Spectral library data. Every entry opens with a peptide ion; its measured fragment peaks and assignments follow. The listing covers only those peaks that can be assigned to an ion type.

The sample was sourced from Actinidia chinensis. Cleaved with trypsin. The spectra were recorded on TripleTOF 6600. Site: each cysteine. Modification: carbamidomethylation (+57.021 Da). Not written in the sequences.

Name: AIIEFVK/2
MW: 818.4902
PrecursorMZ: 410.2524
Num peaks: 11
157.135 33 a2
185.130 16 b2
243.136 1 internal IE
298.214 1 b3
374.738 2 y6²⁺
390.206 3 internal IEF
393.254 3 y3
489.277 1 internal IEFV
522.294 10 y4
635.381 100 y5
748.460 3 y6
Posterior probability: 99%

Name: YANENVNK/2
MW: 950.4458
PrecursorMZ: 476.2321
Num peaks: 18
136.076 36 Imm-Y
147.115 9 y1
207.113 25 a2
235.106 19 b2
244.130 4 y2-NH3
261.155 10 y2
349.151 6 b3
359.176 4 y6²⁺
467.715 4 precursor-NH3²⁺
474.265 9 y4
592.237 4 b5
603.313 12 y5
691.302 4 b6
700.331 7 y6-NH3
717.354 100 y6
771.359 3 y7-NH3
788.391 39 y7
805.360 4 b7
Posterior probability: 99%

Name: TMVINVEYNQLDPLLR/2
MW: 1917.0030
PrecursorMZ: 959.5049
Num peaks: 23
175.122 12 y1
205.102 16 a2
233.097 34 b2
288.201 6 y2
327.204 22 internal VIN
332.166 53 b3
445.247 16 b4
498.339 100 y4
559.293 12 b5
613.357 19 y5
641.331 9 b6-NH3
658.358 9 b6
726.461 19 y6
787.413 16 b7
854.500 22 y7
968.549 31 y8
1114.582 6 y9-NH3
1131.621 34 y9
1192.574 9 b10
1260.653 94 y10
1359.714 31 y11
1420.667 6 b12
1473.775 94 y12
Posterior probability: 99%

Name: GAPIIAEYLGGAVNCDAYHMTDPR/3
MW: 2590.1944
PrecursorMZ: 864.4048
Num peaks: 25
136.077 3 Imm-Y
175.117 2 y1
211.144 4 internal PI
226.115 4 b3
255.149 2 y2-NH3
272.172 100 y2
282.181 2 internal API
311.211 3 a4
339.206 7 b4
395.267 3 internal APII
452.287 12 b5
523.324 6 b6
756.349 5 y6
815.445 5 b8
832.349 12 y15²⁺
888.877 4 y16²⁺
928.518 5 b9
970.417 8 y17²⁺
1105.482 3 y9
1127.013 11 y20²⁺
1183.565 4 y21²⁺
1379.536 6 y11
2068.902 6 y18
2139.913 12 y19
2463.155 5 y22
Posterior probability: 99%